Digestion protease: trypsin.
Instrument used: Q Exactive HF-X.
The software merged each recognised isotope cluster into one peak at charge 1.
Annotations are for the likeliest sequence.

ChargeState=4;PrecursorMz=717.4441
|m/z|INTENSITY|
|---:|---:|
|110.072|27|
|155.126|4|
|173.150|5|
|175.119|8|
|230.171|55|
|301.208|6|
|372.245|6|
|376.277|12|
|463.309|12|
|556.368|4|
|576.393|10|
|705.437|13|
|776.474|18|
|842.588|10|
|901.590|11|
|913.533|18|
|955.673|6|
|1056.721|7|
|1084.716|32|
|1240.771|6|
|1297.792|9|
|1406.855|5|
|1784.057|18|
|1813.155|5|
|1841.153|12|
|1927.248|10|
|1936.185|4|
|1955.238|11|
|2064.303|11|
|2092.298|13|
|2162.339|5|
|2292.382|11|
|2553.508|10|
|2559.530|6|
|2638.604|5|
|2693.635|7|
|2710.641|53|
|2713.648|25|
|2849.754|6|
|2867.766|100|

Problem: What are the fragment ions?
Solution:
y1+ +K(+229.16): 376.28
y2+ +S: 463.31
y3+ +L: 576.39
y4+ +E: 705.44
y5+ +A: 776.47
y6+ +H: 913.53
b1+ +(+229.16)-A: 301.21
b2+ +A: 372.25
b4+ +LK(+229.16): 842.59
b5+ +L: 955.67
b6+ +E: 1084.72
b11+: 1841.15
b14+ +IHA: 2162.34
a6+: 1056.72
a11+: 1813.16
Imm-H: 110.07
tag ion: 230.17

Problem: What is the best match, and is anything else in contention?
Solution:
  (+229.16)-AALK(+229.16)LEPSNK(+229.16)TIHAELSK(+229.16), 0.99